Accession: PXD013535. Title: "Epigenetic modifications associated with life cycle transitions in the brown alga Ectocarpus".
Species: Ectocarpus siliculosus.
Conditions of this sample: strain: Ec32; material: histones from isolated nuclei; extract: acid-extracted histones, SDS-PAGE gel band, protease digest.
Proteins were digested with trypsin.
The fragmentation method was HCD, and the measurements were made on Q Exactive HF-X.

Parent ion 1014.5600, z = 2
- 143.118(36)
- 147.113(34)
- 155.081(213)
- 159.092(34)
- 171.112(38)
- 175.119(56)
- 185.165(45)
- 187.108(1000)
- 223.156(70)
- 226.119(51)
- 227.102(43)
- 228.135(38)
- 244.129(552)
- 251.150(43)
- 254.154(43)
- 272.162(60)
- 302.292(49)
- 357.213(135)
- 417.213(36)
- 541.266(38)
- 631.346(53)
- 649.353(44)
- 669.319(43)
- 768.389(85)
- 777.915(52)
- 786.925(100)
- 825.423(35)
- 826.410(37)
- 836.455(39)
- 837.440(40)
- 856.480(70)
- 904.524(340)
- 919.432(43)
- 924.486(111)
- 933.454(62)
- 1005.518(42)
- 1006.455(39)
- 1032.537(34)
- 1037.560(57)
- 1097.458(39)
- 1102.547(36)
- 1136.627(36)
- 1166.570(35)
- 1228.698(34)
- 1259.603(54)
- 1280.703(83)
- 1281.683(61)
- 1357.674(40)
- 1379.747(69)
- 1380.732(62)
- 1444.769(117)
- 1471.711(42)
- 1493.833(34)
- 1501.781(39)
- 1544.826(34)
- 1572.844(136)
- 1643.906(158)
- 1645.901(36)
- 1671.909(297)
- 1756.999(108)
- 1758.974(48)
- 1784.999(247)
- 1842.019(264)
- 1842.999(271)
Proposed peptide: GLTYTIVRPGGLTDGAVIGPA
Estimated confidence: secure
PTMs: none
Elemental formula: C91H150N24O28
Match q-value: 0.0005
Organism: Ectocarpus siliculosus
Neutral mass: 2027.105 Da
Termini: one end was not made by the enzyme
Fragment assignments: 143.12 a2, 155.08 internal PG, 171.11 b2, 187.11 y2, 226.12 y3-H2O, 228.14 internal GGL, 244.13 y3, 254.15 b3-H2O, 272.16 b3, 357.21 y4, 417.21 b4-H2O, 631.35 b6-H2O, 649.35 b6, 777.92 b16-H2O 2+, 786.93 b16 2+, 836.46 b17 2+, 904.52 b8, 1228.70 b12, 1280.70 y14, 1379.75 y15, 1444.77 b14, 1501.78 b15, 1572.84 b16, 1643.91 a17, 1671.91 b17, 1757.00 a18, 1785.00 b18, 1842.02 b19